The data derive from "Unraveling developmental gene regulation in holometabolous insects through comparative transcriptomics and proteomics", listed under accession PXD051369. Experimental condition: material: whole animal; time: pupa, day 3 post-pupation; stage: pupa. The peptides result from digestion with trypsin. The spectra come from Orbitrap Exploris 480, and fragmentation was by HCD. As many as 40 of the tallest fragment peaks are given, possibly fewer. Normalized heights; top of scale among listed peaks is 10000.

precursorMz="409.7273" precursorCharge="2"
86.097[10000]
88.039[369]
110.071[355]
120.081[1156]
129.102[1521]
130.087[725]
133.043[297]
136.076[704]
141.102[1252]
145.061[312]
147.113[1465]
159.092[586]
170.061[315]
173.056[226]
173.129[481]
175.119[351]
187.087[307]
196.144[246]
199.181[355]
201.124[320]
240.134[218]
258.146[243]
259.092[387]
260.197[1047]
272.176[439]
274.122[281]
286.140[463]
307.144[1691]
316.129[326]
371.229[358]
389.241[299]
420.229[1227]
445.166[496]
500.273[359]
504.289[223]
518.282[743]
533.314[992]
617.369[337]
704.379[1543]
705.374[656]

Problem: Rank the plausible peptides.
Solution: DGLILC[Carbamidomethyl]K, 90% / DGIILC[Carbamidomethyl]K, 5%
I/L variants: identical fragment masses.

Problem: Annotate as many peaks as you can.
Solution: 86.097 = immonium L/I; 88.039 = a1+; 129.102 = y1-H2O+; 130.087 = y1-NH3+; 133.043 = immonium C(cam); 145.061 = a2+; 147.113 = y1+; 173.056 = b2+; 258.146 = a3+; 274.122 = int(LC[Carbamidomethyl]); 286.140 = b3+; 307.144 = y2+; 420.229 = y3+; 533.314 = y4+